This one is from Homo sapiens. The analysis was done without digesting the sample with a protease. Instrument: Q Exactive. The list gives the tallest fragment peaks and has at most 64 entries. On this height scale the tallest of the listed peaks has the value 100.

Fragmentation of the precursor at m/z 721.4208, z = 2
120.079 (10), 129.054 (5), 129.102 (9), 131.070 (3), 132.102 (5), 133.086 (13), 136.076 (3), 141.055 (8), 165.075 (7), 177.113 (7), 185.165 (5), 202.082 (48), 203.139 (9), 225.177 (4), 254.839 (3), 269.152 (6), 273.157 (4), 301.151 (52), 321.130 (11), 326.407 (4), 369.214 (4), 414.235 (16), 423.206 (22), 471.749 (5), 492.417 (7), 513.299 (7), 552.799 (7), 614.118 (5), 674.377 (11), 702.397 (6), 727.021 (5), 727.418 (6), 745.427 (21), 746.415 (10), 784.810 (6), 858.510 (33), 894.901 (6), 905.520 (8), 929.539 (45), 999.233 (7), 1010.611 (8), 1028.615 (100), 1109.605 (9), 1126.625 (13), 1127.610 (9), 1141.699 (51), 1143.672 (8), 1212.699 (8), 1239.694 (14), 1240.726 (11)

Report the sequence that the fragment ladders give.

Converting the precursor at m/z 721.4208 (2+) to neutral mass gives 1440.827 Da.

y series, C-terminal residue first, counted from water plus a proton (19.018):
y1 132.102: +113.084 = L/I
y2 203.139: +71.037 = A
y(n) 674.377: +471.238 = a stretch of undetermined residues
y(n) 745.427: +71.050 = A
y(n) 858.510: +113.083 = L/I
y(n) 929.539: +71.029 = A
y(n) 1028.615: +99.076 = V
y(n) 1141.699: +113.084 = L/I
Going from the last y ion to the whole peptide (MH+): 300.14 = a mass that would fit H + Y, or N + W

Reading the b ions from the N-terminus, with a proton (1.007) as the start:
b2 202.082: +201.075 = a mass that would fit N + S
b3 301.151: +99.069 = V
b4 414.235: +113.084 = L/I
b5 513.299: +99.064 = V
b(n) 1126.625: +613.326 = a stretch of undetermined residues
b(n) 1239.694: +113.069 = L/I
The gap from the last b ion to the whole peptide (MH+, less water) is 184.13, which corresponds to a mass that would fit A + L/I

Joining the ladders at b 1126.625 and y 674.377: 358.16 = a stretch of undetermined residues

From these steps alone: (201.075 Da)VLVALA(358.16 Da)LAL. Each L may be isoleucine.

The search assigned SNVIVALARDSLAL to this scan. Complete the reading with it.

SN accounts for the 201.075 gap (calc. 201.075).
RDS accounts for the 358.16 gap (calc. 358.160).
The whole peptide comes to 1440.830 Da, against 1440.827 measured.

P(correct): 99%
Ion assignments: [(132.102, "y1"), (202.082, "b2"), (203.139, "y2"), (273.157, "a3"), (301.151, "b3"), (414.235, "b4"), (513.299, "b5"), (674.377, "y6"), (727.418, "y7-18"), (745.427, "y7"), (858.510, "y8"), (929.539, "y9"), (1010.611, "y10-18"), (1028.615, "y10"), (1109.605, "b11-17"), (1126.625, "b11"), (1141.699, "y11"), (1239.694, "b12")]